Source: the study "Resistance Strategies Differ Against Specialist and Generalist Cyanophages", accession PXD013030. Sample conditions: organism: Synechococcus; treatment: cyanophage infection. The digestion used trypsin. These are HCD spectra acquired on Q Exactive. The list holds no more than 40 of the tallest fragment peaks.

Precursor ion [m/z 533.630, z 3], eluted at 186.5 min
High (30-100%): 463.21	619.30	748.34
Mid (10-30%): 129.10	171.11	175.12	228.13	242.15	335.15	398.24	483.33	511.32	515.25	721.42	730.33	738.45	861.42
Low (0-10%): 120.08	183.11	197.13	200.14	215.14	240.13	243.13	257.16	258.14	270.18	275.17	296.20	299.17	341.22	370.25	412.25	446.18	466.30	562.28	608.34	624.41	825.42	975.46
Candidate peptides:
- LGALGVLNLEGVQC[Carbamidomethyl]R (prob. 99%)
Intensity explained: 76% | Cleavages seen: 12 of 14 | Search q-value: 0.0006 | Measured neutral mass: 1597.868 Da
Identified fragments: 175.12 -> y1; 335.15 -> y2; 463.21 -> y3; 562.28 -> y4; 619.30 -> y5; 748.34 -> y6; 861.42 -> y7; 975.46 -> y8; 171.11 -> b2; 242.15 -> b3; 412.25 -> b5; 511.32 -> b6; 624.41 -> b7; 738.45 -> b8; 446.18 -> y3-NH3; 730.33 -> y6-H2O; 721.42 -> b8-NH3; 483.33 -> a6; 200.14 -> internal LN-CO; 215.14 -> internal LE-CO; 228.13 -> internal LN; 243.13 -> internal LE; 270.18 -> internal LGV; 299.17 -> internal GALG; 341.22 -> internal LNL